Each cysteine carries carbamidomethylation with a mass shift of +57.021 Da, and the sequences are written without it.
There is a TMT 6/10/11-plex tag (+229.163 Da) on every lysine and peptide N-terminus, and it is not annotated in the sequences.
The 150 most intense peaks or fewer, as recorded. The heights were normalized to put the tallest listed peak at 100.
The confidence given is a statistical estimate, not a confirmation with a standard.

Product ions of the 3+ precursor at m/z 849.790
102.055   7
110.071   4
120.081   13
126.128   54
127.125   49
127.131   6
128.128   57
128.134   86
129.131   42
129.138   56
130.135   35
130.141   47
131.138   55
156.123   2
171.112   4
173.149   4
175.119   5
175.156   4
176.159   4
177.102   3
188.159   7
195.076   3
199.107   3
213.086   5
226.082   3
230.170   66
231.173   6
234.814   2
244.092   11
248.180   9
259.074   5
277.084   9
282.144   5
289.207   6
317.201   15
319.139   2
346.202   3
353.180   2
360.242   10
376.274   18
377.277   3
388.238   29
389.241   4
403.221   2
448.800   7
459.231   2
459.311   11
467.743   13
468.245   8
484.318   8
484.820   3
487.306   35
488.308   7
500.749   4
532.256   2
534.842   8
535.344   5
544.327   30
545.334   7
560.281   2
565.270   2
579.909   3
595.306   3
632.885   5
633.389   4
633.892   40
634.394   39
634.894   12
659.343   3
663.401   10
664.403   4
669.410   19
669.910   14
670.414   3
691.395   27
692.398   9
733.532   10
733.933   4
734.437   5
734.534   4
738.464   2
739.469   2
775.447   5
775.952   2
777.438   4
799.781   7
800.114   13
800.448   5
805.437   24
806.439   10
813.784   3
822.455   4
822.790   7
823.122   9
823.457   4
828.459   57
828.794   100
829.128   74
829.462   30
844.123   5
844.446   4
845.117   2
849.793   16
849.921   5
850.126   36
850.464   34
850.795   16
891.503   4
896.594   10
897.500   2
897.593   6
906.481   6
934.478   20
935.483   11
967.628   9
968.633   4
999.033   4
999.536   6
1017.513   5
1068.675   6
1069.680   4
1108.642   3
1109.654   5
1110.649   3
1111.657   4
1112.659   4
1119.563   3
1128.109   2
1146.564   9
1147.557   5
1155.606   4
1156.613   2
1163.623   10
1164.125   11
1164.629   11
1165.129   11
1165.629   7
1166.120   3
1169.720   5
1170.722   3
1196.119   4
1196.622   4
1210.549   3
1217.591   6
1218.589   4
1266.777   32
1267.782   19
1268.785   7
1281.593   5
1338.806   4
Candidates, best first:
- SAVGFNEM(ox)EAPTTAYKK - confident, 99%
Formula: C105[13C]12H186N23[15N]3O34S | Intensity explained: 84% | Backbone bonds with an ion: 16 of 16 | Organism: Mus musculus | Neutral mass: 2546.348 Da | Order not shown by the fragments: none
Fragment ions:
376.274: y1
733.532: y2
896.594: y3
448.800: y3²⁺
967.628: y4
484.318: y4²⁺
1068.675: y5
534.842: y5²⁺
1169.720: y6
1266.777: y7
633.892: y7²⁺
669.410: y8²⁺
733.933: y9²⁺
317.201: b1
388.238: b2
487.306: b3
544.327: b4
691.395: b5
805.437: b6
934.478: b7
1210.549: b9
1281.593: b10
1017.513: b8-CH4SO
1146.564: b9-CH4SO
1217.591: b10-CH4SO
289.207: a1
360.242: a2
459.311: a3
663.401: a5
777.438: a6
906.481: a7
828.459: parent-CH4SO³⁺
844.123: parent-NH3³⁺
849.793: parent³⁺
171.112: int AV
199.107: int PT
226.082: int NE-H2O
244.092: int NE
259.074: int EM(ox)-H2O
277.084: int EM(ox)
319.139: int GFN
102.055: imm. E
120.081: imm. F
230.170: whole tag
126.128: reporter ion
127.125: reporter ion
127.131: reporter ion
128.128: reporter ion
128.134: reporter ion
129.131: reporter ion
129.138: reporter ion
130.135: reporter ion
130.141: reporter ion
131.138: reporter ion
231.173: whole tag+i
377.277: y1+i
389.241: b2+i
484.820: y4²⁺+i
488.308: b3+i
535.344: y5²⁺+i
545.334: b4+i
634.394: y7²⁺+i
634.894: y7²⁺+2i
664.403: a5+i
669.910: y8²⁺+i
670.414: y8²⁺+2i
692.398: b5+i
734.437: y9²⁺+i
734.534: y2+i
806.439: b6+i
828.794: parent-CH4SO³⁺+i
829.128: parent-CH4SO³⁺+2i
829.462: parent-CH4SO³⁺+3i
850.126: parent³⁺+i
850.464: parent³⁺+2i
850.795: parent³⁺+3i
897.593: y3+i
935.483: b7+i
968.633: y4+i
1069.680: y5+i
1170.722: y6+i
1218.589: b10-CH4SO+i
1267.782: y7+i
1268.785: y7+2i

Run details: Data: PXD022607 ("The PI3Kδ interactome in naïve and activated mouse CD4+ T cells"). Material from Mus musculus was analysed. Recorded for this sample: material: CD4+ T cell blasts; extract: streptavidin affinity purification; mixed: p110δ-AviTag vs control pull-down, unstimulated vs TCR-stimulated. Proteolytic enzyme: trypsin. The fragmentation method was HCD, and the measurements were made on Q Exactive Plus.